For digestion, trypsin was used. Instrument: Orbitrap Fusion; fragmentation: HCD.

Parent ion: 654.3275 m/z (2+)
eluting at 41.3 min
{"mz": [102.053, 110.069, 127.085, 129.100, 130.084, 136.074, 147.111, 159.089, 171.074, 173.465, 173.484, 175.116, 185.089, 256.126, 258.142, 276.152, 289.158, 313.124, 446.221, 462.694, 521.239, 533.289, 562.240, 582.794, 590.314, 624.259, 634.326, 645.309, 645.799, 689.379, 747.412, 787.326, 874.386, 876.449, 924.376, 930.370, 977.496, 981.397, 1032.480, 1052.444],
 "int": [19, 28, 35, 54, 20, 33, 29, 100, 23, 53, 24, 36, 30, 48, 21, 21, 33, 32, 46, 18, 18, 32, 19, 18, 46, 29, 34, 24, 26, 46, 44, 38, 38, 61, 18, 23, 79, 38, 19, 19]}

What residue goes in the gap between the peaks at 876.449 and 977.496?
The gap comes to 101.047. The residue that fits is threonine (T), residue mass 101.048.

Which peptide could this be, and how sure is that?
GSWTELTKEEK, 0.99

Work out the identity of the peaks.
159.089: immonium W
977.496: y8
876.449: y7
129.100: y1-H2O
747.412: y6
634.326: y5
533.289: y4
313.124: b3-H2O
147.111: y1
645.799: p-NH3^2
645.309: p-H2O^2
258.142: y2-H2O
276.152: y2
130.084: y1-NH3
1032.480: b9
102.053: immonium E

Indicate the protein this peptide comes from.
Cytochrome c oxidase subunit 4 (H4Q32_020057, A0ABQ8LGK2), residues 73 to 83.

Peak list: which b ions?
b9.

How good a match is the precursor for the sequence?
0.0 ppm, based on a calculated m/z of 654.3275.

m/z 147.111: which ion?
It is y1 at m/z 147.111: the last residue (K), charge 1+.